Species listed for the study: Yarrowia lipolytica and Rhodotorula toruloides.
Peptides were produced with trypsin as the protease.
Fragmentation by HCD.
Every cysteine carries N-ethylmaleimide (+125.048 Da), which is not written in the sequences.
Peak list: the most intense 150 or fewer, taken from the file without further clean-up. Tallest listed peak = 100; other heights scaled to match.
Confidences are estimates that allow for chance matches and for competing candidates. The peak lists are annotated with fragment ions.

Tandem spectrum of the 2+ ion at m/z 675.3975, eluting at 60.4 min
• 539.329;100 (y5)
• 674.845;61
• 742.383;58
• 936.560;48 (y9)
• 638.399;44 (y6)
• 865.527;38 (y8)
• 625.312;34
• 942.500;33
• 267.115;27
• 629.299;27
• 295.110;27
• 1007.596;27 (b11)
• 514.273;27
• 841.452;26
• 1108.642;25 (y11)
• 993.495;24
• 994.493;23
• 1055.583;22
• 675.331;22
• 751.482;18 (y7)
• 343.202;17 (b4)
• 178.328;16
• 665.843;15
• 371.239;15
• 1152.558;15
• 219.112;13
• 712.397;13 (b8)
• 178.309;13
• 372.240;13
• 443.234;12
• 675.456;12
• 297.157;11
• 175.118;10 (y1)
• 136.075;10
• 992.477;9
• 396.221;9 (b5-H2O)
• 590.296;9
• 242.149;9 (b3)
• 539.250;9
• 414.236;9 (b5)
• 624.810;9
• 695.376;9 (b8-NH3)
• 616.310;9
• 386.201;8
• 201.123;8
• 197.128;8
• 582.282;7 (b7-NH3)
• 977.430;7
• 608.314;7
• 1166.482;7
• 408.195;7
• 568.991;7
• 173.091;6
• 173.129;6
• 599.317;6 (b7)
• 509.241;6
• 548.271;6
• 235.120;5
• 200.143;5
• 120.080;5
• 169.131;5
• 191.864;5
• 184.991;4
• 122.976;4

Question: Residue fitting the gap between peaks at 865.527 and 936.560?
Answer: The step is 71.033; alanine (A) has residue mass 71.037 and matches it.

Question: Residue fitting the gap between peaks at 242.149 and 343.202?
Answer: The residue mass of threonine (T) is 101.048, which matches the gap of 101.053.

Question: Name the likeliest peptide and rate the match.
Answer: AAVTAANLVPVAPR
P(correct): 99%
Runners-up: -

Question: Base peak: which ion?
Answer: The peak at m/z 539.329 is assigned to y5, which represents the last 5 residues (PVAPR), charge 1+.

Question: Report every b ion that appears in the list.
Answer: b3, b4, b5, b7, b8 and b11.

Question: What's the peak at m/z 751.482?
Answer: The ion y7 accounts for m/z 751.482: the last 7 residues (LVPVAPR), charge 1+.

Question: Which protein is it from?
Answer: WW domain-containing protein (AAT19DRAFT_13293, A0A2T0AE31, Rhodotorula toruloides), residues 331 to 344 (shared; other genes: 3).